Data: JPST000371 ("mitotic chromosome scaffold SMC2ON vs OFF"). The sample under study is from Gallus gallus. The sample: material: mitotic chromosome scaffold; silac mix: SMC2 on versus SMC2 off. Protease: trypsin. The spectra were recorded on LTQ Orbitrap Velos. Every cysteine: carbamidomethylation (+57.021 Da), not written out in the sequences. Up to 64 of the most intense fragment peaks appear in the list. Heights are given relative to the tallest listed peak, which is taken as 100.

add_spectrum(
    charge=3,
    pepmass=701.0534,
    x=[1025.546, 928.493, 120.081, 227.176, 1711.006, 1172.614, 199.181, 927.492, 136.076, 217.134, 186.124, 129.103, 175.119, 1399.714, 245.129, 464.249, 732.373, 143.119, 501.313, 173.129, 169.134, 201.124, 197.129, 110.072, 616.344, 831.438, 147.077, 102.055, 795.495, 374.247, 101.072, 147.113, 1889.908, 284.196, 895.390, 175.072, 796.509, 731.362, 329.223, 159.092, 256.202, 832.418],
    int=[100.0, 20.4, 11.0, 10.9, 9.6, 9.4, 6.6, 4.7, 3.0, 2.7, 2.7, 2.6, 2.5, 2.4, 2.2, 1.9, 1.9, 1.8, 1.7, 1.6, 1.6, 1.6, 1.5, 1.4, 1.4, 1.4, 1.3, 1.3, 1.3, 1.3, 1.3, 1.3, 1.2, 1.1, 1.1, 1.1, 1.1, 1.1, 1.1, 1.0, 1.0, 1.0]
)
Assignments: none
Likeliest peptide: unidentified
Neutral mass: 2100.138 Da